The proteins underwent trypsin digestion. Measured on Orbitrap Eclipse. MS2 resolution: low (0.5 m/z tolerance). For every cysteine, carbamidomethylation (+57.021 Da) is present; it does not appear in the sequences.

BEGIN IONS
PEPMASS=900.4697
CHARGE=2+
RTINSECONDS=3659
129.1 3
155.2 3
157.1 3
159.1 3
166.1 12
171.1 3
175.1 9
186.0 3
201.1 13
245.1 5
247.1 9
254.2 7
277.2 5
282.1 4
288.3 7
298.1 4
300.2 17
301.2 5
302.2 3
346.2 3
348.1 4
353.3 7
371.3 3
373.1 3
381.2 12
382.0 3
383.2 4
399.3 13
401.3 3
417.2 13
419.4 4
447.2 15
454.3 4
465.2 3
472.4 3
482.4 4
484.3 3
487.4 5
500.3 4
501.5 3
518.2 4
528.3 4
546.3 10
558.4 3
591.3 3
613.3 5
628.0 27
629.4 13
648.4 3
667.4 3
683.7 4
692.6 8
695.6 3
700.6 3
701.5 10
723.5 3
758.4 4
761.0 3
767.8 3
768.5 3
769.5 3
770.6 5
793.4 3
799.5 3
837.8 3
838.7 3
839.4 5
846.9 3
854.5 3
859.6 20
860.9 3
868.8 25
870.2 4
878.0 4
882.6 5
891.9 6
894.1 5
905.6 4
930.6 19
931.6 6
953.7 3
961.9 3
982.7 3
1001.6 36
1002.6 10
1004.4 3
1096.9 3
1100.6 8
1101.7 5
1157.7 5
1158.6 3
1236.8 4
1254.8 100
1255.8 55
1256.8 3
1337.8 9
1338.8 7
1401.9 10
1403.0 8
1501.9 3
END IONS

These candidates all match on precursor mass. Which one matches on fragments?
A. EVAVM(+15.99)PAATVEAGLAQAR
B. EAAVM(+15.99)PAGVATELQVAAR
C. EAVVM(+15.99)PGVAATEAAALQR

(C)
Matched b and y fragment ions: 10 for A, 5 for B and 22 for C.

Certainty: 0.99
Ion assignments: 175.1 is y1, 201.1 is b2, 300.2 is b3, 371.3 is a4, 381.2 is b4-18, 399.3 is b4, 487.4 is y4, 528.3 is b5-18, 546.3 is b5, 558.4 is y5, 628.0 is y13^2, 629.4 is y6, 692.6 is y14-18^2, 701.5 is y14^2, 799.5 is b8, 859.6 is y8, 930.6 is y9, 931.6 is y9+i, 1001.6 is y10, 1002.6 is y10+i, 1100.6 is y11, 1101.7 is y11+i, 1157.7 is y12, 1158.6 is y12+i, 1236.8 is y13-18, 1254.8 is y13, 1255.8 is y13+i, 1401.9 is y14, 1403.0 is y14+i